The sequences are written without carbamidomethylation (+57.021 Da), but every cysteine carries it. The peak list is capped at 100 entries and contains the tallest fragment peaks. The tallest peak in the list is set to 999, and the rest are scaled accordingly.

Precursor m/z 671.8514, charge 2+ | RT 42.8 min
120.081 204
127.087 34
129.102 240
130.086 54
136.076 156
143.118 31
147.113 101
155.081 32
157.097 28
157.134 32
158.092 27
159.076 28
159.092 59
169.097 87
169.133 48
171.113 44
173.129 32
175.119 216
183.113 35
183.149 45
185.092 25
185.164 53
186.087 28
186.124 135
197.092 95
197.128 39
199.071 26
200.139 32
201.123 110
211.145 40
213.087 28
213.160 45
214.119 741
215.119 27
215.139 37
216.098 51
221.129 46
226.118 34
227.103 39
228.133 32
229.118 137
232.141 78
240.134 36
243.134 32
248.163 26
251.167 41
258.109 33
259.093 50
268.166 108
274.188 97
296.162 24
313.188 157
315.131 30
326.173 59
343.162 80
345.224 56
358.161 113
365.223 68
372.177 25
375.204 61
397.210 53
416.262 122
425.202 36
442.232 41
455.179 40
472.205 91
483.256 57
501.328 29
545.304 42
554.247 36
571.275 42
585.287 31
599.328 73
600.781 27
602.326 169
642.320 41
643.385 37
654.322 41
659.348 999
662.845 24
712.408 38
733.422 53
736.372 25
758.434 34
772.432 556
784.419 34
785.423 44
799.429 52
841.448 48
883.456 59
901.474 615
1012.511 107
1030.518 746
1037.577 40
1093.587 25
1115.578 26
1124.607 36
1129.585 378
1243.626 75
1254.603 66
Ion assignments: -
Possible sequences: no peptide assigned
Observed mass: 1341.688 Da

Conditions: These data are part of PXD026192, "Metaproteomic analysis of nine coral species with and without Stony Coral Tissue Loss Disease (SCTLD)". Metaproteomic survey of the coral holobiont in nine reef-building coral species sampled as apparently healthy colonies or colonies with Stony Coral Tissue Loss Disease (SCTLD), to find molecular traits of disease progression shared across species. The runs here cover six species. Recorded for this sample: organism: Dichocoenia stokesii; material: coral nubbin (tissue with skeleton). Peptides were produced with trypsin as the protease. Instrument: Orbitrap Fusion Lumos.